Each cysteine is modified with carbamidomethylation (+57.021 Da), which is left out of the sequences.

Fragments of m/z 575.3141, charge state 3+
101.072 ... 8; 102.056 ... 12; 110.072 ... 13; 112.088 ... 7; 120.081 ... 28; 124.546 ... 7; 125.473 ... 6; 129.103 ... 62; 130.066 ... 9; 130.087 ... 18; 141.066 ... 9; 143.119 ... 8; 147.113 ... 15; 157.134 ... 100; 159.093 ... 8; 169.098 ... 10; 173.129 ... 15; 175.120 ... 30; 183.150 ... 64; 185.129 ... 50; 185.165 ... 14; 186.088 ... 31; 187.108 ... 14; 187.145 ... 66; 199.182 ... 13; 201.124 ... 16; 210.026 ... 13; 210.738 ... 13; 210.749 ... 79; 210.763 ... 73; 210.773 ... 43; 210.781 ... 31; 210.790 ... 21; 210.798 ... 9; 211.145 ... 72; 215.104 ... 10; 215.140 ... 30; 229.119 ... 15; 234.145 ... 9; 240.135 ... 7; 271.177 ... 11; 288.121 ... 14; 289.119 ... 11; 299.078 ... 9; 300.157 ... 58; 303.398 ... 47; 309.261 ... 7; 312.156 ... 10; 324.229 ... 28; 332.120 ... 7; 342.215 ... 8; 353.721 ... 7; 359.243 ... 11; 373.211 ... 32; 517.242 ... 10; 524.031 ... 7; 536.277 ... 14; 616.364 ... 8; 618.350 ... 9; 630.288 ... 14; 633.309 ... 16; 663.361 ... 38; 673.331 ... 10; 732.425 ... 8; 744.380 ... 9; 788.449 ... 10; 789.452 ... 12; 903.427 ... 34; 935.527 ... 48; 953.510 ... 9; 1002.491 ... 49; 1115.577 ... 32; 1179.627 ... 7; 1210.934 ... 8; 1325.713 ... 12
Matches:
1) ALDVPLIVTEHYPEK - 99%
Precursor error: +0.7 ppm | Cleavages seen: 10 of 14 | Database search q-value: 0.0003 | Protein: Isochorismatase domain-containing protein 1 (Dmel\CG3663, Q9W127) | Location: 47-61 | Species: Drosophila melanogaster | Residues whose order the peaks leave open: A1-L2, P5-L6, T9-E10, P13-E14
Assigned peaks: y1 at 147.113 | y3 at 373.211 | y3²⁺ at 187.108 | y4 at 536.277 | y5 at 673.331 | y7 at 903.427 | y8 at 1002.491 | y9 at 1115.577 | y11 at 1325.713 | y11²⁺ at 663.361 | b2 at 185.129 | b3 at 300.157 | y1-H2O at 129.103 | y1-NH3 at 130.087 | a2 at 157.134 | internal DVP at 312.156 | internal PLI at 324.229 | imm. E at 102.056 | imm. H at 110.072

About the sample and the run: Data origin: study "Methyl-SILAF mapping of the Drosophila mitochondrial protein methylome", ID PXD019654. Biological source: Drosophila melanogaster. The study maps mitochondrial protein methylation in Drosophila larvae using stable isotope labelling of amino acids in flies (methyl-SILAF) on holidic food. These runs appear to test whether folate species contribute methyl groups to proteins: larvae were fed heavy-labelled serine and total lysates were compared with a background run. Cleavage enzyme: trypsin. Fragmentation was carried out by HCD.